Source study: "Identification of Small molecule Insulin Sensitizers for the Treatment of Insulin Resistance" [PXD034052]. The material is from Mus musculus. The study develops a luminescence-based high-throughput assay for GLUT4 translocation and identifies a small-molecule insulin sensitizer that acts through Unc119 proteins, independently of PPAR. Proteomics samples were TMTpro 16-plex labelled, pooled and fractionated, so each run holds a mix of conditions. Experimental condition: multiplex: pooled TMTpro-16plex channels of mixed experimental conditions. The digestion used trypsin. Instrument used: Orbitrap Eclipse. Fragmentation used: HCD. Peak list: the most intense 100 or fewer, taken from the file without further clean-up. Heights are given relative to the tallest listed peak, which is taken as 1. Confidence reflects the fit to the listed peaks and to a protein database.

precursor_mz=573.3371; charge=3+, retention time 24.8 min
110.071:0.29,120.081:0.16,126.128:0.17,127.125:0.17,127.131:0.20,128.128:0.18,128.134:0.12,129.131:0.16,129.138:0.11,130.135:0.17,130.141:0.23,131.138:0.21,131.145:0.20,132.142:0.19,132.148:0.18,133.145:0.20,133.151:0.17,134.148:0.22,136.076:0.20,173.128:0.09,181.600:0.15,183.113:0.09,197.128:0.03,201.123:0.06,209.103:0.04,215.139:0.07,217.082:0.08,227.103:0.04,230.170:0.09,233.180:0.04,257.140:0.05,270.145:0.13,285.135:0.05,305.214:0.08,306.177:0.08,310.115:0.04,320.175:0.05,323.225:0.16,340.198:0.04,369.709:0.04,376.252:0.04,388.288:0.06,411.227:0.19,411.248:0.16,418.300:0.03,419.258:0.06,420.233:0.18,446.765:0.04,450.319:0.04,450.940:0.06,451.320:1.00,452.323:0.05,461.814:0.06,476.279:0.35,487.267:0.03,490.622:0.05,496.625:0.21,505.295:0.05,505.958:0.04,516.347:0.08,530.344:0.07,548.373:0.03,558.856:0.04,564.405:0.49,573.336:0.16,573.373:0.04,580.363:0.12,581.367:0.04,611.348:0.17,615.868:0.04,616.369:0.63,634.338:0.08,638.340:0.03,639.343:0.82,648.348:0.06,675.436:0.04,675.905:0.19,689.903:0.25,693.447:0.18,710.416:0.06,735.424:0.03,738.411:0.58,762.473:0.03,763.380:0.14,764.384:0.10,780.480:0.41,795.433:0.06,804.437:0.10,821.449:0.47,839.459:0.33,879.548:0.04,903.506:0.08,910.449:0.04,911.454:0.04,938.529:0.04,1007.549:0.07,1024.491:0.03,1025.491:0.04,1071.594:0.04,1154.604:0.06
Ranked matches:
1. [+304.2071]-NGYVTVSEIK[+304.2071]: 99%
Modifications: a TMTpro tag on the N-terminus and a TMTpro tag on K10 | Formula: C65[13C]14H130N14[15N]4O23 | Error: -0.7 ppm | Cleavages seen: 9 of 9 | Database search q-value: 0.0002 | Protein: Vacuolar-sorting protein SNF8 (Snf8, Q9CZ28) | Order not shown by the fragments: none
Explained peaks:
451.320 → y1
564.405 → y2
693.447 → y3
780.480 → y4
879.548 → y5
419.258 → b1
476.279 → b2
639.343 → b3
738.411 → b4
839.459 → b5
938.529 → b6
1154.604 → b8
675.436 → y3-H2O
762.473 → y4-H2O
821.449 → b5-H2O
1007.549 → b7-H2O
611.348 → a3
710.416 → a4
573.336 → p^3
173.128 → int. VT-CO
183.113 → int. VT-H2O
201.123 → int. VT
217.082 → int. SE
136.076 → Y immonium
305.214 → whole tag
126.128 → reporter ion
127.125 → reporter ion
127.131 → reporter ion
128.128 → reporter ion
128.134 → reporter ion
129.131 → reporter ion
129.138 → reporter ion
130.135 → reporter ion
130.141 → reporter ion
131.138 → reporter ion
131.145 → reporter ion
132.142 → reporter ion
132.148 → reporter ion
133.145 → reporter ion
133.151 → reporter ion
134.148 → reporter ion
452.323 → y1+i